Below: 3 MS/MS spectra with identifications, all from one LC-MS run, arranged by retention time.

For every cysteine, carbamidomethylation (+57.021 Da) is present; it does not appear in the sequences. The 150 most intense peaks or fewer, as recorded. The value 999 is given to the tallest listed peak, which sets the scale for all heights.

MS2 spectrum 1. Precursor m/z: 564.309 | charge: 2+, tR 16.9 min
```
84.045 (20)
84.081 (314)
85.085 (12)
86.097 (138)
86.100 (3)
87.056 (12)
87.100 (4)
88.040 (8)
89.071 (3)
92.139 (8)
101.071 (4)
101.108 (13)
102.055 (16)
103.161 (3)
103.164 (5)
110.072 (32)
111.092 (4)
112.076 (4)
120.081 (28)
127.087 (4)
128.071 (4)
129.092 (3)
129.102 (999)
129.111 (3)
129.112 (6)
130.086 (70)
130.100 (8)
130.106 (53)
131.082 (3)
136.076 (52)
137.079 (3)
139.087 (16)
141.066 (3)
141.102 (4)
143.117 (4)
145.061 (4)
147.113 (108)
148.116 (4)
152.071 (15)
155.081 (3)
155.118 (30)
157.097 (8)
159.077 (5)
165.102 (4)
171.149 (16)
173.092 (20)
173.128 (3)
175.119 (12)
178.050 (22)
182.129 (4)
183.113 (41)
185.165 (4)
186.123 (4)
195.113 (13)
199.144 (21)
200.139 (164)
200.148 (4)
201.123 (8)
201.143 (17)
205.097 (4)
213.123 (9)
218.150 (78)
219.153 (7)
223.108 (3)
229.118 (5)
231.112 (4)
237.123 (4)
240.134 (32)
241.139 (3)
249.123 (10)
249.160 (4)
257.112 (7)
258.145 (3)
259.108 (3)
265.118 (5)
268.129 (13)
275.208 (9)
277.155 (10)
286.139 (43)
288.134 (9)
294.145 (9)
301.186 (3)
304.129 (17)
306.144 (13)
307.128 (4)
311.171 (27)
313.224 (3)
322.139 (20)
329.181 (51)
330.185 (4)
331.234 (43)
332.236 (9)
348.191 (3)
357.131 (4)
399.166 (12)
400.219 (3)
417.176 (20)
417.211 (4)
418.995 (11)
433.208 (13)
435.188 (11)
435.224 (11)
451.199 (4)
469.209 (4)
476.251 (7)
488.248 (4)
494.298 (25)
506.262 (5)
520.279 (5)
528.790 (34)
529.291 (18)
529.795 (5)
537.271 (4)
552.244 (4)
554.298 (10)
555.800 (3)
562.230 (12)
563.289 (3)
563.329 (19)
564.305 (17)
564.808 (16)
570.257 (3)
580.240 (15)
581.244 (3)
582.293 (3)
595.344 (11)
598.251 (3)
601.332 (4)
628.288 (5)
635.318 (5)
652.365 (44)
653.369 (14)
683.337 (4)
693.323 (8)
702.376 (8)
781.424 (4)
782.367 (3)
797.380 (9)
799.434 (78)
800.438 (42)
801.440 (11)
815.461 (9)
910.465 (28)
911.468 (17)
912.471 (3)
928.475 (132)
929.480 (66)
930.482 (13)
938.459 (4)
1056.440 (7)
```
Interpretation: AKEFGTYLAK (prob. 0.99)
Modified residues: none
Calculated monoisotopic mass: 1126.6023 Da
Bonds covered: 9 of 9
Residues whose order the peaks leave open: none
Ion assignments:
- 84.045: immonium E-H2O
- 84.081: immonium K-NH3
- 85.085: immonium K-NH3+i
- 86.097: immonium L/I
- 87.100: immonium L/I+i
- 101.108: immonium K
- 102.055: immonium E
- 120.081: immonium F
- 129.102: y1-H2O
- 130.086: y1-NH3
- 136.076: immonium Y
- 137.079: immonium Y+i
- 147.113: y1
- 148.116: y1+i
- 182.129: b2-H2O
- 183.113: b2-NH3
- 200.139: b2
- 201.123: y2-NH3
- 201.143: b2+i
- 218.150: y2
- 219.153: y2+i
- 288.134: int(FGT-H2O)
- 301.186: a3
- 304.129: int(GTY-H2O)
- 306.144: int(FGT)
- 311.171: b3-H2O
- 313.224: y3-H2O
- 322.139: int(GTY)
- 329.181: b3
- 330.185: b3+i
- 331.234: y3
- 332.236: y3+i
- 348.191: int(YLA)
- 400.219: y7²⁺
- 435.188: int(EFGT)
- 435.224: int(GTYL)
- 469.209: int(FGTY)
- 476.251: b4
- 494.298: y4
- 520.279: y9-NH3²⁺
- 528.790: y9²⁺
- 529.291: y9²⁺+i
- 529.795: y9²⁺+2i
- 555.800: parent-NH3²⁺
- 564.305: parent²⁺
- 564.808: parent²⁺+i
- 595.344: y5
- 652.365: y6
- 653.369: y6+i
- 781.424: y7-H2O
- 797.380: b7
- 799.434: y7
- 800.438: y7+i
- 801.440: y7+2i
- 910.465: b8
- 911.468: b8+i
- 912.471: b8+2i
- 928.475: y8
- 929.480: y8+i
- 930.482: y8+2i

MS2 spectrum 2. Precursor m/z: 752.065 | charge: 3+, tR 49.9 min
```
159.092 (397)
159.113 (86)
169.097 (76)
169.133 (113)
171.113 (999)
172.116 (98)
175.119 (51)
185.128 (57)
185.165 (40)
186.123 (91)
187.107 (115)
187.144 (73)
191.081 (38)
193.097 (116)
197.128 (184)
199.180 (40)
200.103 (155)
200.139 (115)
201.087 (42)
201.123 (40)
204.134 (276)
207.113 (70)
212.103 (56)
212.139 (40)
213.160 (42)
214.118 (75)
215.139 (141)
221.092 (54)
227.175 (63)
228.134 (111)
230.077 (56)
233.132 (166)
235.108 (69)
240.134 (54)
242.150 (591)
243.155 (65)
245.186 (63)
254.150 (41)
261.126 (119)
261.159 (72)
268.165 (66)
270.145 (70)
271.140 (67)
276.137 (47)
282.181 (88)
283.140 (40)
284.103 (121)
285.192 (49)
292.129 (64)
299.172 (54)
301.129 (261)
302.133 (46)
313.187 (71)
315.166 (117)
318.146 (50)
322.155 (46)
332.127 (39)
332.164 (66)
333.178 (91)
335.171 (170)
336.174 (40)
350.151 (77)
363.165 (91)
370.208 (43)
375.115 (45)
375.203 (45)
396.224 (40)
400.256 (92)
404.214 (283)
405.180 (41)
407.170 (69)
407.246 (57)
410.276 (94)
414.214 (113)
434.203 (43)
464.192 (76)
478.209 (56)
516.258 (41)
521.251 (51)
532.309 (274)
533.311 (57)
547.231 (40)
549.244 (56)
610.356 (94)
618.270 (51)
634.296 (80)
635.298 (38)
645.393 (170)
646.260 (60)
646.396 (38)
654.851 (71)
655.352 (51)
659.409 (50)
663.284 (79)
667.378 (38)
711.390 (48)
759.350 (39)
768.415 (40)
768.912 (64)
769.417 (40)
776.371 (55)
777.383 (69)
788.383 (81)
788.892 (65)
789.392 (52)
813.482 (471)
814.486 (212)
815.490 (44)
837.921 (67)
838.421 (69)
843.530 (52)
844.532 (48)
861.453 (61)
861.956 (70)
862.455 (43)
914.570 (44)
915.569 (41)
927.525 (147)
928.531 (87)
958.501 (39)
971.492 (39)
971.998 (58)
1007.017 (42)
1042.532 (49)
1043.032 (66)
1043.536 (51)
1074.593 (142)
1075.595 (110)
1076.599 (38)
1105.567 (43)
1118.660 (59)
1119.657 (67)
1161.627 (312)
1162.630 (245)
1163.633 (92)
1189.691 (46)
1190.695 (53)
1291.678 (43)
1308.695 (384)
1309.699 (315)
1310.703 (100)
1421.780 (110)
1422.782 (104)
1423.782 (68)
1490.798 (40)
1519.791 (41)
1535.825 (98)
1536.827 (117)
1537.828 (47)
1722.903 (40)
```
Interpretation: AVAAGYWNLFSFNPALKAEGK (prob. 0.99)
Modified residues: none
Calculated monoisotopic mass: 2253.1582 Da
Bonds covered: 17 of 20
Residues whose order the peaks leave open: A1-V2, P14-A15, G20-K21
Ion assignments:
- 159.092: immonium W
- 169.097: int(PA)
- 171.113: b2
- 172.116: b2+i
- 185.128: int(AL)
- 186.123: y2-H2O
- 187.107: y2-NH3
- 193.097: int(GY-CO)
- 200.103: int(AAG)
- 200.139: int(KA)
- 201.087: int(AE)
- 204.134: y2
- 207.113: int(FS-CO)
- 212.103: int(NP)
- 221.092: int(GY)
- 228.134: int(NL)
- 235.108: int(FS)
- 242.150: b3
- 243.155: b3+i
- 261.159: int(LF)
- 282.181: int(PAL)
- 283.140: int(NPA)
- 285.192: a4
- 292.129: int(AGY)
- 299.172: int(VAAG)
- 301.129: int(WN)
- 302.133: int(WN)+i
- 313.187: b4
- 315.166: y3-H2O
- 322.155: int(YW-CO)
- 333.178: y3
- 350.151: int(YW)
- 363.165: int(AAGY)
- 370.208: b5
- 375.203: int(NLF)
- 396.224: int(NPAL)
- 404.214: y4
- 407.170: int(GYW)
- 407.246: y8²⁺
- 410.276: int(PALK)
- 414.214: int(WNL)
- 464.192: int(YWN)
- 478.209: int(AGYW)
- 532.309: y5
- 533.311: y5+i
- 610.356: int(PALKAE)
- 645.393: y6
- 646.396: y6+i
- 654.851: y12²⁺
- 655.352: y12²⁺+i
- 711.390: y13²⁺
- 768.415: y14²⁺
- 768.912: y14²⁺+i
- 769.417: y14²⁺+2i
- 813.482: y8
- 814.486: y8+i
- 815.490: y8+2i
- 861.453: y15²⁺
- 861.956: y15²⁺+i
- 862.455: y15²⁺+2i
- 927.525: y9
- 928.531: y9+i
- 971.492: y17²⁺
- 971.998: y17²⁺+i
- 1007.017: y18²⁺
- 1042.532: y19²⁺
- 1043.032: y19²⁺+i
- 1043.536: y19²⁺+2i
- 1074.593: y10
- 1075.595: y10+i
- 1076.599: y10+2i
- 1161.627: y11
- 1162.630: y11+i
- 1163.633: y11+2i
- 1291.678: y12-NH3
- 1308.695: y12
- 1309.699: y12+i
- 1310.703: y12+2i
- 1421.780: y13
- 1422.782: y13+i
- 1423.782: y13+2i
- 1535.825: y14
- 1536.827: y14+i
- 1537.828: y14+2i
Probable co-eluting peptide: M(+15.99)LAEMAVNDAAGFAALAEIAKK, charge 3, m/z 751.06; its peaks: b2 261.126, b3 332.164, y6 659.409, b6 663.284, y8 843.530, y9 914.570, y11 1118.660, y12 1189.691

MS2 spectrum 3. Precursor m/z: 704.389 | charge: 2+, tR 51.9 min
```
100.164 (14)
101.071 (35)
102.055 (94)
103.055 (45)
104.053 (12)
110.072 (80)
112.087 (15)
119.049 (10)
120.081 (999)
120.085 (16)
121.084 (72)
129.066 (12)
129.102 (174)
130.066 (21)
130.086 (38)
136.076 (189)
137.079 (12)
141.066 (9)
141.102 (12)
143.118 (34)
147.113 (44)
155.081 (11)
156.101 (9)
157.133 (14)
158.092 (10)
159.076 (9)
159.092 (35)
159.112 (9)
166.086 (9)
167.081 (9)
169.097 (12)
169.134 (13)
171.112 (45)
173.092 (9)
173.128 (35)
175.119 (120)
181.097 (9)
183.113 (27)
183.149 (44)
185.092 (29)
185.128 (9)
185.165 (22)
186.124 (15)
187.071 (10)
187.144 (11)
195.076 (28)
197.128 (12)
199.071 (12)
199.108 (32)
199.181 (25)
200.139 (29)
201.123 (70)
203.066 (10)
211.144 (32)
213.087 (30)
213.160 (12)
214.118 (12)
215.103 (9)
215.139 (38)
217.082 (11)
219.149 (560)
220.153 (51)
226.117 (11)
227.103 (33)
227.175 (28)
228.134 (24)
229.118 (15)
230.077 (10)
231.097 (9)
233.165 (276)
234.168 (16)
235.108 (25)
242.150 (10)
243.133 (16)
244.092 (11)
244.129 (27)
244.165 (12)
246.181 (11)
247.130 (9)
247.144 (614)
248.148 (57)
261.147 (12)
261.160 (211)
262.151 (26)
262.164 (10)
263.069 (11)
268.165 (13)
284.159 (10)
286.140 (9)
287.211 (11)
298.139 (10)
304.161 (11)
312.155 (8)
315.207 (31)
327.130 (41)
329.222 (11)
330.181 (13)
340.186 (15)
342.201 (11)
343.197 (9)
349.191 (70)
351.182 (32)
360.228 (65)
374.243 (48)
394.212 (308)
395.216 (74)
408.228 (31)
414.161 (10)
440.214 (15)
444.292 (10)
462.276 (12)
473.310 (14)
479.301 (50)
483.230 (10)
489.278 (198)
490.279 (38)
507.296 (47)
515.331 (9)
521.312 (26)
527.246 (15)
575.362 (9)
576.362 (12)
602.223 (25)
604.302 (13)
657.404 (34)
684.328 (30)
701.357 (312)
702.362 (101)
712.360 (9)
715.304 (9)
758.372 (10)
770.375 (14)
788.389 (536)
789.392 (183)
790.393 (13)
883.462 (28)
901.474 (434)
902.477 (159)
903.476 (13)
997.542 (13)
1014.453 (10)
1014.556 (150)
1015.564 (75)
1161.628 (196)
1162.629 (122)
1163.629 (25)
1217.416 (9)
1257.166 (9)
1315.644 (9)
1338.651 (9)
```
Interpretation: FVFLLSPDNLSR (prob. 0.99)
Modified residues: none
Calculated monoisotopic mass: 1406.7558 Da
Bonds covered: 9 of 11
Residues whose order the peaks leave open: F1-V2, N9-L10
Ion assignments:
- 112.087: immonium R-NH3
- 120.081: immonium F
- 121.084: immonium F+i
- 158.092: y1-NH3
- 167.081: int(SP-H2O)
- 173.128: int(LS-CO)
- 175.119: y1
- 183.113: int(LS-H2O)
- 185.092: int(SP)
- 199.181: int(LL-CO)
- 200.139: int(NL-CO)
- 201.123: int(LS)
- 213.087: int(PD)
- 219.149: a2
- 220.153: a2+i
- 227.175: int(LL)
- 228.134: int(NL)
- 230.077: int(DN)
- 233.165: int(FL-CO)
- 234.168: int(FL-CO)+i
- 247.144: b2
- 248.148: b2+i
- 261.160: int(FL)
- 262.151: y2
- 262.164: int(FL)+i
- 327.130: int(PDN)
- 351.182: y6²⁺
- 360.228: int(VFL)
- 374.243: int(FLL)
- 394.212: b3
- 395.216: b3+i
- 414.161: int(SPDN)
- 440.214: int(PDNL)
- 473.310: int(VFLL)
- 479.301: a4
- 489.278: y4
- 490.279: y4+i
- 507.296: b4
- 527.246: int(PDNLS)
- 604.302: y5
- 684.328: y6-NH3
- 701.357: y6
- 702.362: y6+i
- 770.375: y7-H2O
- 788.389: y7
- 789.392: y7+i
- 790.393: y7+2i
- 883.462: y8-H2O
- 901.474: y8
- 902.477: y8+i
- 903.476: y8+2i
- 1014.556: y9
- 1015.564: y9+i
- 1161.628: y10
- 1162.629: y10+i
- 1163.629: y10+2i

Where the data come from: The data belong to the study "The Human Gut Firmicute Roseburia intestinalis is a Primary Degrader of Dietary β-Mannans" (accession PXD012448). Sample species: Roseburia intestinalis L1-82. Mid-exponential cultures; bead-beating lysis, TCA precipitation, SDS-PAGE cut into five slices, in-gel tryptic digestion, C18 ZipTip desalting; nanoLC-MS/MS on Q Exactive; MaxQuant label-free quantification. Conditions of this sample: strain: L1-82; genome: PRJNA30005; medium: YCFA with 0.5% acetylated galactoglucomannan; time: mid-exponential phase. Digestion protease: trypsin. The fragmentation method was HCD, and the measurements were made on Q Exactive.